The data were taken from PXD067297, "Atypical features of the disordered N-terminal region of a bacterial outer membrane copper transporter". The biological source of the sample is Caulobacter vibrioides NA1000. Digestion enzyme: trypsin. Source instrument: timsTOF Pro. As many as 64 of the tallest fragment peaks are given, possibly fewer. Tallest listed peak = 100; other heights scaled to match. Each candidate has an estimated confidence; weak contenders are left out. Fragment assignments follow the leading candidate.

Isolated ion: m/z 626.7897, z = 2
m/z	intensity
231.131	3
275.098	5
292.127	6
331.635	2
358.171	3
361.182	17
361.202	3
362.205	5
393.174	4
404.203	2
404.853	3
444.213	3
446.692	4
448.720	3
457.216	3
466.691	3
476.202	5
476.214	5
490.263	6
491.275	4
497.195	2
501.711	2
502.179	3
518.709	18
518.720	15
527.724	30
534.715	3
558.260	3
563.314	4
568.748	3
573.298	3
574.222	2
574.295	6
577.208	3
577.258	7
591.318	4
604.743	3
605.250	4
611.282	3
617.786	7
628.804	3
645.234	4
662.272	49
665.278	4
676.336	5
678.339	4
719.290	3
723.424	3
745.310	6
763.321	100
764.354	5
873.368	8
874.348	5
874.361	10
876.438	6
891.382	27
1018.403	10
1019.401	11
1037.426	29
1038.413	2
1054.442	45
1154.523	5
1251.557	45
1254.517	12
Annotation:
- 361.182: y3
- 476.214: y4
- 605.250: y5
- 662.272: y6
- 331.635: y6^2
- 763.321: y7
- 891.382: y8
- 1054.442: y9
- 527.724: y9^2
- 577.258: y10^2
- 362.205: b3
- 490.263: b4
- 591.318: b5
- 745.310: y7-H2O
- 873.368: y8-H2O
- 874.348: y8-NH3
- 1037.426: y9-NH3
- 518.720: y9-H2O^2
- 568.748: y10-NH3^2
- 573.298: b5-H2O
- 563.314: a5
- 617.786: precursor-H2O^2
- 292.127: internal-YQ
- 393.174: internal-YQT
First choice: VVYQTGEN[Deamidated]GER
How sure: 99%
Modifications: deamidation on N8 | Matched intensity: 64% | Bond coverage: 8 of 10 | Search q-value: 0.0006 | Species: Caulobacter vibrioides | Order not shown by the fragments: G9-R11